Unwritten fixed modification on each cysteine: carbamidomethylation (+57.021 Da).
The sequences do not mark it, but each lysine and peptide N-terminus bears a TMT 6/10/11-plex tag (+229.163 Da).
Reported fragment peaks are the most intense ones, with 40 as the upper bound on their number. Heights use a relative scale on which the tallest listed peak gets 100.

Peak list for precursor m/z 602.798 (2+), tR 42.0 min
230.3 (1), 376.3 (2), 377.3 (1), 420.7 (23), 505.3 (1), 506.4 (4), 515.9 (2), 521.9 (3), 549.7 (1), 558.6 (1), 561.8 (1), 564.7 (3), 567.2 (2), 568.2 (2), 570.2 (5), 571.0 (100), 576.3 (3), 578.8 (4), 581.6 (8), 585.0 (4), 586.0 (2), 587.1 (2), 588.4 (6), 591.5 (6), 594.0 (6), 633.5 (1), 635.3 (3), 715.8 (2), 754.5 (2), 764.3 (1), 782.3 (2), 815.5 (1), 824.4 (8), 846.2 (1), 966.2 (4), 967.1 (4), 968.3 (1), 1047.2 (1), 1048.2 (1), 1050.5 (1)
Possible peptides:
1) FEEFM(ox)TR - fairly confident, 90%
Formula: C51[13C]4H82N11[15N]O16S; Calculated monoisotopic mass: 1203.5797 Da; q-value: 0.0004; Protein's organism: Homo sapiens; Residues whose order the peaks leave open: F1-E2, F4-R7
Fragment annotation:
- b2+, 506.4
- y4+, 570.2
- parent-H2O++, 594.0
- b3+, 635.3
- a4+, 754.5

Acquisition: Organism(s): Homo sapiens. Experimental condition: run type: fraction series; material: hiPSC-derived pancreatic endocrine cells and adult pancreatic islets (mixed in TMT pool); extract: basic pH reversed-phase peptide fraction. The peptides result from digestion with trypsin. For these measurements the instrument was Orbitrap Fusion and fragmentation was done by CID. Low-resolution MS/MS; allow 0.5 m/z on fragment masses.